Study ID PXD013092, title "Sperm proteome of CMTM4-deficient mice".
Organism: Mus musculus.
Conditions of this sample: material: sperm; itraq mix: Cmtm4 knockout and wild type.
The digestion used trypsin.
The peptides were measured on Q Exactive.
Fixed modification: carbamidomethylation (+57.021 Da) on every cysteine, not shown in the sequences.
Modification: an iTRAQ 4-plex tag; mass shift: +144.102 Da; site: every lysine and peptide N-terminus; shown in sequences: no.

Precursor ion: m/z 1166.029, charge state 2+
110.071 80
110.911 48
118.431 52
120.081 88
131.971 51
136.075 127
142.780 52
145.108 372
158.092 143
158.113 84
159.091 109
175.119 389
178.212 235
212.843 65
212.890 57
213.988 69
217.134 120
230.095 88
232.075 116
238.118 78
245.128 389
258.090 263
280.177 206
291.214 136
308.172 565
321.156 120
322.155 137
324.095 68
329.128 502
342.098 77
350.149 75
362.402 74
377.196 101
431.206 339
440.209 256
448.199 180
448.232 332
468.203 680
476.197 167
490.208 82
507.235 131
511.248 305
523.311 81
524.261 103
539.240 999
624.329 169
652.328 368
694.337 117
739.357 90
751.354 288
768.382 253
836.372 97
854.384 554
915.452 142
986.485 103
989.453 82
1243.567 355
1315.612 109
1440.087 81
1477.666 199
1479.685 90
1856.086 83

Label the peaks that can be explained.
mz,ion
175.119,y1
524.261,y3
768.382,y5
915.452,y6
986.485,y7
1243.567,y9
1477.666,y11
308.172,b1
468.203,b2
539.240,b3
652.328,b4
739.357,b5
854.384,b6
158.092,y1-NH3
321.156,y2-NH3
507.235,y3-NH3
751.354,y5-NH3
836.372,b6-H2O
280.177,a1
440.209,a2
511.248,a3
624.329,a4
217.134,int(FP-CO)
230.095,int(PC-CO)
232.075,int(CA)
245.128,int(FP)
258.090,int(PC)
322.155,int(WY-CO)
329.128,int(APC)
350.149,int(WY)
431.206,int(PFW)
476.197,int(PCAF)
120.081,immonium F
136.075,immonium Y
159.091,immonium W
145.108,tag ion

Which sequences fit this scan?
{"YCALSDYAPCAFPFWYR": "99%"}

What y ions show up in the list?
y1, y3, y5, y6, y7, y9 and y11.

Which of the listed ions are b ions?
b1, b2, b3, b4, b5 and b6.

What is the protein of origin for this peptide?
Binder of sperm protein homolog 1 (Bsph1, Q3UW26), residues 81 to 97.

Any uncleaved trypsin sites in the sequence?
None.